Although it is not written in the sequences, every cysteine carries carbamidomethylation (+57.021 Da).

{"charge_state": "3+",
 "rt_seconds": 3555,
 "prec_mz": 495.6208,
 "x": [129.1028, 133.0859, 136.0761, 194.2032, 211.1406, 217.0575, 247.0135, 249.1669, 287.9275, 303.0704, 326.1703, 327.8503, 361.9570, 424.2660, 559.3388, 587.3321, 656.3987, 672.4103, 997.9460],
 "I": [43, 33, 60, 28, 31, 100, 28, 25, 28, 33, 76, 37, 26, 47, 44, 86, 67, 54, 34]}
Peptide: RPGLYLEPLDLAK
Certainty: probable
PTMs: none | Elemental formula: C69H113N17O19 | Monoisotopic mass: 1483.8399 Da | Error: +0.5 ppm | Share of listed intensity explained: 48% | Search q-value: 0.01 | Source protein: Pyruvate carboxylase (KXV57_001557, A0A8H4IDC9) | Organism: Aspergillus fumigatus | Observed mass: 1483.841 Da | Order not shown by the fragments: R1-L4, L6-E7, L9-K13
Ions assigned: {"129.1028": "y1-H2O", "136.0761": "immonium Y", "326.1703": "internal PLD", "424.2660": "b4", "559.3388": "y5", "587.3321": "b5", "656.3987": "y6"}

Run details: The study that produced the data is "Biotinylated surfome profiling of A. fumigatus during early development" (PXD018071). Sample: Aspergillus fumigatus CEA10. Experimental condition: strain: CEA10; extract: SDS buffer extract. Proteolysis was carried out with trypsin. These spectra were measured on Q Exactive HF.